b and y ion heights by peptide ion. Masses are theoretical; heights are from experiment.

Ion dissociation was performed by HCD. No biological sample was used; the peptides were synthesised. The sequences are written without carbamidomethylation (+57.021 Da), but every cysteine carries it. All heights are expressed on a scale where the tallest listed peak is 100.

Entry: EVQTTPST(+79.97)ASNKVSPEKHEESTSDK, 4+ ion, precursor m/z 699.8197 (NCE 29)
147.11|8 y_1+
229.12|9 b_2+
349.17|1 y_3+
357.18|7 b_3+
458.22|2 b_4+
466.70|9 y_8++
530.75|5 y_9++
537.25|2 y_5+
572.28|1 y_15+++
601.29|2 y_16+++
624.97|3 y_17+++
643.80|7 y_11++
685.31|2 y_18+++
687.31|9 y_12++
736.85|6 y_13++
746.67|100 y_20+++
780.35|31 y_21+++
795.34|4 y_7+
800.89|2 y_14++
814.03|19 y_22+++
845.71|4 b_23+++
857.92|2 y_15++
901.43|7 y_16++
932.40|5 y_8+
936.95|5 y_17++
1119.50|6 y_20++
1170.02|1 y_21++
1286.59|1 y_11+

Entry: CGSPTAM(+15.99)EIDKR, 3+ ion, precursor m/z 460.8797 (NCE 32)
152.11|3 y_2++
175.12|22 y_1+
218.06|29 b_2+
266.17|4 y_4++
303.21|100 y_2+
305.09|37 b_3+
330.69|2 y_5++
404.21|12 y_6++
418.24|23 y_3+
439.72|13 y_7++
490.25|19 y_8++
503.19|3 b_5+
531.32|21 y_4+
538.77|58 y_9++
574.23|9 b_6+
582.29|9 y_10++
610.80|8 y_11++
660.37|28 y_5+
807.40|12 y_6+
878.44|15 y_7+
979.49|10 y_8+

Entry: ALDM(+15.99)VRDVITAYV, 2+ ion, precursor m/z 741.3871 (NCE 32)
118.09|6 y_1+
185.13|11 b_2+
281.15|100 y_2+
300.16|6 b_3+
352.19|4 y_3+
409.20|9 b_7++
447.19|5 b_4+
453.23|3 y_4+
458.73|22 b_8++
515.27|7 b_9++
565.80|23 b_10++
601.32|5 b_11++
702.36|5 b_6+
817.39|15 b_7+
916.46|51 b_8+
936.51|2 y_8+
1029.54|43 b_9+
1130.59|24 b_10+
1201.62|85 b_11+
1364.69|6 b_12+

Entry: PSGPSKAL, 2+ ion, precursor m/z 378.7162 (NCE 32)
132.10|50 y_1+
185.09|67 b_2+
203.14|33 y_2+
242.11|60 b_3+
258.16|9 y_5++
277.65|3 b_6++
331.23|44 y_3+
339.17|4 b_4+
418.27|9 y_4+
426.20|18 b_5+
515.32|39 y_5+
554.29|26 b_6+
572.34|44 y_6+
625.33|10 b_7+
659.37|100 y_7+

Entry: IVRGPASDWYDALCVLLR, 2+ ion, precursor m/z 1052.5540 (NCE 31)
175.12|40 y_1+
213.16|8 b_2+
288.20|4 y_2+
369.26|25 b_3+
401.29|3 y_3+
426.28|4 b_4+
500.36|3 y_4+
630.80|3 b_11++
660.39|8 y_5+
666.32|7 b_12++
796.43|94 b_8+
802.88|4 b_14++
844.51|100 y_7+
852.41|4 b_15++
946.48|7 y_16++
959.53|4 y_8+
982.51|4 b_9+
1122.60|3 y_9+
1145.57|4 b_10+
1260.60|58 b_11+
1308.68|59 y_10+
1444.72|7 b_13+
1735.85|4 y_15+

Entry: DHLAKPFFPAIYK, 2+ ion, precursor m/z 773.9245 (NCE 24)
147.11|7 y_1+
253.09|43 b_2+
310.18|26 y_2+
366.18|52 b_3+
423.26|5 y_3+
437.21|44 b_4+
478.75|2 b_8++
562.80|10 b_10++
565.31|28 b_5+
591.35|18 y_5+
619.34|23 b_11++
647.88|11 y_11++
700.87|15 b_12++
716.41|60 y_12++
738.42|5 y_6+
809.43|2 b_7+
885.49|2 y_7+
956.50|12 b_8+
982.54|100 y_8+
1053.55|1 b_9+
1110.63|27 y_9+
1124.59|5 b_10+
1181.67|35 y_10+
1237.67|23 b_11+
1294.76|17 y_11+
1400.74|5 b_12+